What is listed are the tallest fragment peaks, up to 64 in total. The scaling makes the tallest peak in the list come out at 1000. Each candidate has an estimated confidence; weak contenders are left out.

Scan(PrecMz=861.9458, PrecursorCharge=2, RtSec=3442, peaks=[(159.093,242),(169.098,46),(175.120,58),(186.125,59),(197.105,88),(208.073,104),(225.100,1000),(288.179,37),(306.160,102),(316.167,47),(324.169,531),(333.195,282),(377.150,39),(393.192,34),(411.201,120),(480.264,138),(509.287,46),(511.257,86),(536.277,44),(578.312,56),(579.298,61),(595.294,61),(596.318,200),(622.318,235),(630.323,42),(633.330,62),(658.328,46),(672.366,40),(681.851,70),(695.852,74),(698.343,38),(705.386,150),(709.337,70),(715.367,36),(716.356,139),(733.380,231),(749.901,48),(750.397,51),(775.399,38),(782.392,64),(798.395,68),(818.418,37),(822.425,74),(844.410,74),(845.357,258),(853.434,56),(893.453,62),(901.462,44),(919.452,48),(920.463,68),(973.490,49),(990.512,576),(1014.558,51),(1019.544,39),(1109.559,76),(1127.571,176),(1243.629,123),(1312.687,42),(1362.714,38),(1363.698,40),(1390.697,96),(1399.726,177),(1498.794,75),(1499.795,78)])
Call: SHVSK[Carbamidomethyl]HPALNDFWK
Conf.: 90%
Other possibilities: none
Modified residues: carbamidomethylation on K5
Theoretical neutral mass: 1721.8638 Da
Explained intensity: 82%
Bonds covered: 11 of 13
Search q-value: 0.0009
From protein: Egg-specific protein (693022, Q17219)
Location: 282-295
Taxon: Bombyx mori
Observed mass: 1721.877 Da
Order not fixed by the main ion series: S1-H2, W13-K14
Assigned peaks: Imm-W at 159.093 | int(PA) at 169.098 | a2 at 197.105 | b2 at 225.100 | b3-H2O at 306.160 | y2-NH3 at 316.167 | b3 at 324.169 | y2 at 333.195 | int(NDF) at 377.150 | b4-H2O at 393.192 | b4 at 411.201 | y3 at 480.264 | int(HVSK[Carbamidomethyl]) at 509.287 | int(PALND) at 511.257 | b5-H2O at 578.312 | b5-NH3 at 579.298 | y4 at 595.294 | b5 at 596.318 | b11++ at 622.318 | int(PALNDF) at 658.328 | b12++ at 695.852 | a6 at 705.386 | y5 at 709.337 | b6-H2O at 715.367 | b6-NH3 at 716.356 | b6 at 733.380 | y12++ at 749.901 | y12++ iso1 at 750.397 | y6 at 822.425 | p-NH3++ at 853.434 | y7 at 893.453 | b8 at 901.462 | y8-NH3 at 973.490 | y8 at 990.512 | b9 at 1014.558 | y9-H2O at 1109.559 | y9 at 1127.571 | b11 at 1243.629 | y10 at 1312.687 | b12 at 1390.697 | y11 at 1399.726 | y12 at 1498.794 | y12 iso1 at 1499.795

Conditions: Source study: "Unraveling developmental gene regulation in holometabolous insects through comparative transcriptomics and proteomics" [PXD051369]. Organism(s): Bombyx mori. The digesting enzyme was trypsin. The mass spectrometer used was Orbitrap Exploris 480, with HCD as the fragmentation method.